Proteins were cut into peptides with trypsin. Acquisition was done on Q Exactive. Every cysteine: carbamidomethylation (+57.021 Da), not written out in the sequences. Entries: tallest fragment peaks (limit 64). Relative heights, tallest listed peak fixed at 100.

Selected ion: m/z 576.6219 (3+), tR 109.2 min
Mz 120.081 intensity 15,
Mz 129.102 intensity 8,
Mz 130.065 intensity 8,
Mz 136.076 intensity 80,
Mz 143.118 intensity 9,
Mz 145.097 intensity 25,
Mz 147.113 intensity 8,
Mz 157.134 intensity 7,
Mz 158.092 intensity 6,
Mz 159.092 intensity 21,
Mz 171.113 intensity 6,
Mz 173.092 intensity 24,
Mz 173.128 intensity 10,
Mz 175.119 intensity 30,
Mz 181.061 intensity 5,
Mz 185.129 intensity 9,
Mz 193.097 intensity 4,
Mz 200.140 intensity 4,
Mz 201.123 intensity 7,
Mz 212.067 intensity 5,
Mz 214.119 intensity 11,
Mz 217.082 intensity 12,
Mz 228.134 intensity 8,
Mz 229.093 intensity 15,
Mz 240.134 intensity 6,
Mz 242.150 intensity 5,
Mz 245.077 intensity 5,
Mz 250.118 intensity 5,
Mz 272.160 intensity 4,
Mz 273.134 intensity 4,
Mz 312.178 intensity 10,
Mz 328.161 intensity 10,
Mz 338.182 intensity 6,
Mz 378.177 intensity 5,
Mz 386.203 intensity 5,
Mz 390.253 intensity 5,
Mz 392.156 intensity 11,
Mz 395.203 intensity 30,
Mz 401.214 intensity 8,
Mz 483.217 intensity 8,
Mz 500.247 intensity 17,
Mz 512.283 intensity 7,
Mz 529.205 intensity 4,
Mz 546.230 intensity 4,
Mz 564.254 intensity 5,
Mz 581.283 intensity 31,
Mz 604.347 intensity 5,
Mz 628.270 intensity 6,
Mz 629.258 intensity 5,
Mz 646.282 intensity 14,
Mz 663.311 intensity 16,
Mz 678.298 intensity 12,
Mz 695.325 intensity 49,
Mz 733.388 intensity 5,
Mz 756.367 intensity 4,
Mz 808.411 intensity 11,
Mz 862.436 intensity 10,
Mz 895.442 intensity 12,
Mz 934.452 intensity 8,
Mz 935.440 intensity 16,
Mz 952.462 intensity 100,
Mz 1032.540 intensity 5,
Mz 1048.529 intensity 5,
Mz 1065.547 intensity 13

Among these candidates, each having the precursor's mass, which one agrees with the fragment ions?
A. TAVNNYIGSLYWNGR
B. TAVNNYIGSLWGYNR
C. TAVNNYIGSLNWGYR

Option C. For the b and y ions, the match counts are 11 for A, 11 for B and 14 for C.

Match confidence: 99%
Fragment ions: 136.08 is Imm-Y, 143.12 is int. AV-CO, 145.10 is a2, 158.09 is y1-NH3, 159.09 is Imm-W, 171.11 is int. AV, 173.09 is b2, 173.13 is int. SL-CO, 175.12 is y1, 200.14 is int. LN-CO, 201.12 is int. SL, 214.12 is int. VN, 228.13 is int. LN, 229.09 is int. NN, 272.16 is b3, 328.16 is int. VNN, 338.18 is y2, 378.18 is y3-NH3, 386.20 is b4, 392.16 is int. NNY, 395.20 is y3, 483.22 is b5-NH3, 500.25 is b5, 564.25 is y4-NH3, 581.28 is y4, 646.28 is b6-NH3, 663.31 is b6, 678.30 is y5-NH3, 695.33 is y5, 808.41 is y6, 895.44 is y7, 934.45 is y8-H2O, 935.44 is y8-NH3, 952.46 is y8, 1048.53 is y9-NH3, 1065.55 is y9